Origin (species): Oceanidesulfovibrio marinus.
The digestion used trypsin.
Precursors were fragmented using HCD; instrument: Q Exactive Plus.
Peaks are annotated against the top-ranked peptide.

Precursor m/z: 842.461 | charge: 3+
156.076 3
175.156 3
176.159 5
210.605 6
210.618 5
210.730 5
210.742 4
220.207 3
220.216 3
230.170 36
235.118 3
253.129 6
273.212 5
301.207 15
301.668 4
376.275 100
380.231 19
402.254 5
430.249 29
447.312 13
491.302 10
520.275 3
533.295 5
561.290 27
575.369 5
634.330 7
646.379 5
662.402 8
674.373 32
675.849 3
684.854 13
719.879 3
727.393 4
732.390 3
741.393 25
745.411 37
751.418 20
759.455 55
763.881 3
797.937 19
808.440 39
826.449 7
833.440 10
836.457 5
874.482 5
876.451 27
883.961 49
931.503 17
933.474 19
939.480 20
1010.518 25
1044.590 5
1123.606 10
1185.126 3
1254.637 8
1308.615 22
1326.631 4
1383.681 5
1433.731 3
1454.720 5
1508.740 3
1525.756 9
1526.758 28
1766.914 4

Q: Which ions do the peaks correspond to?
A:
m/z 376.275: y1
m/z 447.312: y2
m/z 575.369: y3
m/z 662.402: y4
m/z 759.455: y5
m/z 380.231: y5 2+
m/z 874.482: y6
m/z 931.503: y7
m/z 1044.590: y8
m/z 808.440: y13 2+
m/z 520.275: b6 2+
m/z 634.330: b8 2+
m/z 684.854: b9 2+
m/z 741.393: b10 2+
m/z 797.937: b11 2+
m/z 826.449: b12 2+
m/z 1766.914: b13
m/z 883.961: b13 2+
m/z 561.290: b7-NH3 2+
m/z 675.849: b9-H2O 2+
m/z 732.390: b10-H2O 2+
m/z 836.457: prec-H2O 3+
m/z 230.170: tag ion

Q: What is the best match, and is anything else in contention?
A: [TMT6plex]-YYRPTEVETLLGDPSQAK[TMT6plex] (near certain)

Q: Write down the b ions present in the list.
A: b6, b8, b9, b10, b11, b12 and b13.